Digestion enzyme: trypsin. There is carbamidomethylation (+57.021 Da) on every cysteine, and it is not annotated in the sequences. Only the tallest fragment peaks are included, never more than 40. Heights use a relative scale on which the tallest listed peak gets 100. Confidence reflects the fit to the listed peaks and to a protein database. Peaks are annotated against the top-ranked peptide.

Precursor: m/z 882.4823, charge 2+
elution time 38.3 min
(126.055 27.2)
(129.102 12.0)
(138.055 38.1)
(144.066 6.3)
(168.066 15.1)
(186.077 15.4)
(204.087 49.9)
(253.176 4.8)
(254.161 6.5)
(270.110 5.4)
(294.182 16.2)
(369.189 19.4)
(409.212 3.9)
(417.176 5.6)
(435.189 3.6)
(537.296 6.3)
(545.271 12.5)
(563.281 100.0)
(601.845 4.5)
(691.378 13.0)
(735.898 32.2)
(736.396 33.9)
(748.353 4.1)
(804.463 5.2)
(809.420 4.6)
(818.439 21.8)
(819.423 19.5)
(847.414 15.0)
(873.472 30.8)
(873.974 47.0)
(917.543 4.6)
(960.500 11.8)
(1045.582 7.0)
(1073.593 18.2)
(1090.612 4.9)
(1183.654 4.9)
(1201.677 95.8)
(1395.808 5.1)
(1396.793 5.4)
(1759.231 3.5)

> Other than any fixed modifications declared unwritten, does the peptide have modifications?
No modifications to list.

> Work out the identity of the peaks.
129.102 [y1-H2O+] | 254.161 [b2+] | 270.110 [internal PGD] | 294.182 [y2+] | 369.189 [b3+] | 409.212 [y3+] | 417.176 [internal PGDF] | 537.296 [b9++] | 545.271 [y5-H2O+] | 563.281 [y5+] | 691.378 [y6+] | 735.898 [b13++] | 736.396 [b13++ 13C] | 748.353 [b6+] | 804.463 [y7+] | 809.420 [b14++] | 819.423 [a7+] | 847.414 [b7+] | 873.472 [precursor-H2O++] | 873.974 [precursor-NH3++] | 917.543 [y8+] | 960.500 [b8+] | 1073.593 [b9+] | 1183.654 [b10-H2O+] | 1201.677 [b10+]

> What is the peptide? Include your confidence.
{"RPDNQHVILKPGDFK": 0.99}

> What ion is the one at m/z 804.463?
You are looking at y7+ at m/z 804.463, which corresponds to the last 7 residues (LKPGDFK), charge 1+.

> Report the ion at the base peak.
The m/z 563.281 peak is y5+, meaning the last 5 residues (PGDFK), charge 1+.

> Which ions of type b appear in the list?
b2, b3, b6, b7, b8, b9, b10, b13 and b14.

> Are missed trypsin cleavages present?
The peptide contains none.